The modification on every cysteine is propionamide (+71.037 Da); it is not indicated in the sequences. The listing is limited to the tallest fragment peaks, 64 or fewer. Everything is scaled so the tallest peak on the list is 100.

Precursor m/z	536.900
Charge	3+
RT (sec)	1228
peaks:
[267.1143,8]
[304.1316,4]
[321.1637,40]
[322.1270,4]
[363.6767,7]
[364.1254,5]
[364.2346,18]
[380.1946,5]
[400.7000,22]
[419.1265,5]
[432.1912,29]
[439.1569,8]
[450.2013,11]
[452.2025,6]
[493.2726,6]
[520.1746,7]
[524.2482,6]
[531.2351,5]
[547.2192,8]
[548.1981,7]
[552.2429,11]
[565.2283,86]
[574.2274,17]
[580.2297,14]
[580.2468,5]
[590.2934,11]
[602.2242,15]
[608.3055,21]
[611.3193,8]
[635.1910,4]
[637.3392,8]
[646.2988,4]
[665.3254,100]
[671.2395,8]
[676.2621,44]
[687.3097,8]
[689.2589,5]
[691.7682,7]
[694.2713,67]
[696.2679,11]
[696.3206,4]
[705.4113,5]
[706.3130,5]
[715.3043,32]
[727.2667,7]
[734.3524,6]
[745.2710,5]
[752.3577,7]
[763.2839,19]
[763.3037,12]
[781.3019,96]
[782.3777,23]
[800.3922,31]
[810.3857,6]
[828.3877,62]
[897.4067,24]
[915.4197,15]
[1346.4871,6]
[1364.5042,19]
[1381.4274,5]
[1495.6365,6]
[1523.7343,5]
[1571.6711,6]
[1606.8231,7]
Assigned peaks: y3 +ECK 450.2013; y4 +D 565.2283; y5 +E 694.2713; y6 +S 781.3019; y11^2 691.7682; b3 +IIH 364.2346; b4 +E 493.2726; b5 +D 608.3055; b6 +G 665.3254; b7 +Y 828.3877; b8 +S 915.4197; b10^2 +ED 580.2468; y2-17 304.1316; y3-18 432.1912; y4-18 547.2192; y4-17 548.1981; y5-18 676.2621; y11-18 1364.5042; b5-18 590.2934; b8-18 897.4067; a7 800.3922; int IHE 380.1946; int HEDG 439.1569
Sequence: IIHEDGYSEDECK
Est. probability: 99%
Molecular formula: C67H101N17O27S
Monoisotopic mass: 1607.6774 Da
Explained intensity: 63%
Protein: Guanine nucleotide-binding protein G(i) subunit alpha-3 (GNAI3, P08754)
Position in protein: 55-67
Taxon: Homo sapiens
Stretches of unproven order: E11-K13

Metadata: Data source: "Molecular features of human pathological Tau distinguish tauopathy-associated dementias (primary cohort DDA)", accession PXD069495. Organism of origin: Homo sapiens. Sample conditions: material: cerebral cortex; clinical group: chronic traumatic encephalopathy; extract: sarkosyl-insoluble fraction. Cleavage enzyme: trypsin. Mass spectrometer used: timsTOF Pro.